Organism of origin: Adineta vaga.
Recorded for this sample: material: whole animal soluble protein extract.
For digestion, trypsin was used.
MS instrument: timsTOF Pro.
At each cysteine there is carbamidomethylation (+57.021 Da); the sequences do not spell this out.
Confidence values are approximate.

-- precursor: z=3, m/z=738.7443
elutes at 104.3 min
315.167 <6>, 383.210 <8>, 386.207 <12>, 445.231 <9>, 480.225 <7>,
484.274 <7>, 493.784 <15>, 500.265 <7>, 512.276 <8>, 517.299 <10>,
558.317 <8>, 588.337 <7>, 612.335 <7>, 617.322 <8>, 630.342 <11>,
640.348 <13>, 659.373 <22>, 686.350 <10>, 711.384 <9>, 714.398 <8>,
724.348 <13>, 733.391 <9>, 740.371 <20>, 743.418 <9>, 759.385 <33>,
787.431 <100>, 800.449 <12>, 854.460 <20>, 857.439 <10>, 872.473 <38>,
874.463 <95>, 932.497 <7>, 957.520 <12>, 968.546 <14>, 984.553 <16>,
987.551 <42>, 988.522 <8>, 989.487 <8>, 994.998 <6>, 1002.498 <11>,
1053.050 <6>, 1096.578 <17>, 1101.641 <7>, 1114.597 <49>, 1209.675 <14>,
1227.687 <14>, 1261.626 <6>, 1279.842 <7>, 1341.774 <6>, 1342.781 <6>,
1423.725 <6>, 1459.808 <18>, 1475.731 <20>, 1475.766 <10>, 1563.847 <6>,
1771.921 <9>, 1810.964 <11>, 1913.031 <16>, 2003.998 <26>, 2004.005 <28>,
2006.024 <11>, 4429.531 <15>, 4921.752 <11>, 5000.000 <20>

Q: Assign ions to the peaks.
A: 517.299: y4; 588.337: y5 +A; 659.373: y6 +A; 787.431: y8 +GA; 874.463: y9 +S; 987.551: y10 +I; 315.167: b3 +QSV; 630.342: b6 +ITT; 759.385: b7 +E; 872.473: b8 +L; 1114.597: b10 +IE; 1227.687: b11 +I; 386.207: y3-18; 500.265: y4-17; 857.439: y9-17; 512.276: b5-17; 612.335: b6-18; 854.460: b8-18; 968.546: b9-17; 1096.578: b10-18; 1209.675: b11-18; 445.231: int(ITTE)

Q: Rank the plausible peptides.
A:
#1 QSVITTELIEIISGAAALEQK (99%)

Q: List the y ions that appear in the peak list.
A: y4, y5, y6, y8, y9 and y10.

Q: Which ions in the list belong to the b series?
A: b3, b6, b7, b8, b10 and b11.

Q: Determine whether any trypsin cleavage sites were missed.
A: It has none.